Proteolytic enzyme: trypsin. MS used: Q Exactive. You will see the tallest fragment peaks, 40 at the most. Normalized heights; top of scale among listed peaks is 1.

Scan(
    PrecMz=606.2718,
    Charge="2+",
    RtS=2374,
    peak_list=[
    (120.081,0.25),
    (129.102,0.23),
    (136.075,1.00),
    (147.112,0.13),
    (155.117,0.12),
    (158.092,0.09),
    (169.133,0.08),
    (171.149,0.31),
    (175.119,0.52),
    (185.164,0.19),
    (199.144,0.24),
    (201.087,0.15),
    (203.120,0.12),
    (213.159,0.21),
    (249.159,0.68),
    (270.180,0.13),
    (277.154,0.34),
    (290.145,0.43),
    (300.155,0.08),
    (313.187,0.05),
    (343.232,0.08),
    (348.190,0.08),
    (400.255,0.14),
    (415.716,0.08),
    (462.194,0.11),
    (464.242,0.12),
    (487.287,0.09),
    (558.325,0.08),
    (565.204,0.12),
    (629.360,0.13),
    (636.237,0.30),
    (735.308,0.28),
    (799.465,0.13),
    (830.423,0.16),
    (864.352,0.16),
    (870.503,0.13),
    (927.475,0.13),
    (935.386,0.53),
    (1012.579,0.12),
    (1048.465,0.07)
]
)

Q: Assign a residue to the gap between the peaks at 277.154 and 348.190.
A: The gap amounts to 71.036; the matching residue is alanine (A) at residue mass 71.037.

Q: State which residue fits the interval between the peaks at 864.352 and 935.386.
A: They sit 71.034 apart, and that matches alanine (A) (residue mass 71.037).

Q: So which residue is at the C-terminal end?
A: R, that is, arginine.

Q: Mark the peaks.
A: 136.075 is immonium Y | 158.092 is y1-17 | 175.119 is y1 | 201.087 is internal AE | 249.159 is a2 | 277.154 is b2 | 290.145 is y2 | 300.155 is internal AEV | 348.190 is b3 | 462.194 is y4 | 565.204 is y5 | 636.237 is y6 | 735.308 is y7 | 864.352 is y8 | 935.386 is y9 | 1048.465 is y10

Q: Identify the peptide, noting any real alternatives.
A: {"YLAEVACGDDR": 0.99}